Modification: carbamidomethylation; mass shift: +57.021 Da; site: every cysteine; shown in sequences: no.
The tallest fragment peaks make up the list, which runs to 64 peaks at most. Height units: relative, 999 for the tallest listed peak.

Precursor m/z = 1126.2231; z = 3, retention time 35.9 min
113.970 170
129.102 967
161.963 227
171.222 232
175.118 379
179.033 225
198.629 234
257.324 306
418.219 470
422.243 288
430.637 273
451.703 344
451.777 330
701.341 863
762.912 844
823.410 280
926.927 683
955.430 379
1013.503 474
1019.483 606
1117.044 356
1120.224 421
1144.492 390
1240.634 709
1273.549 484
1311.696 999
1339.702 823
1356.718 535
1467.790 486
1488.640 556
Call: TSVGSRPQAEVAGVKGPGPISQEGQEEGPEGWR 0.90
Modified residues: none
Theoretical neutral mass: 3375.6444 Da
Precursor mass error: +0.9 ppm
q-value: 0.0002
Source protein: MICAL-like protein 2 (Micall2, Q3TN34)
Position in protein: 665-697
Taxon: Mus musculus
Residues the ladder does not order: T1-E10, V11-G13, P17-I20, S21-Q22, G24-E27, G28-E30, G31-W32
Fragment matches: 175.118 is y1; 418.219 is y3; 701.341 is y6; 762.912 is b16 2+; 926.927 is y17 2+; 955.430 is y18 2+; 1013.503 is b10; 1019.483 is y19 2+; 1120.224 is p-H2O 3+; 1144.492 is y10; 1240.634 is b13; 1273.549 is y11; 1311.696 is a14; 1339.702 is b14; 1467.790 is b15; 1488.640 is y13

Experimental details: Organism(s): Mus musculus. Sample details: material: keratinocytes; genotype: Cre-inducible TurboID-MAP3K1 transgenic. Peptides were produced with trypsin as the protease. How were the spectra acquired? On Orbitrap Eclipse, using HCD.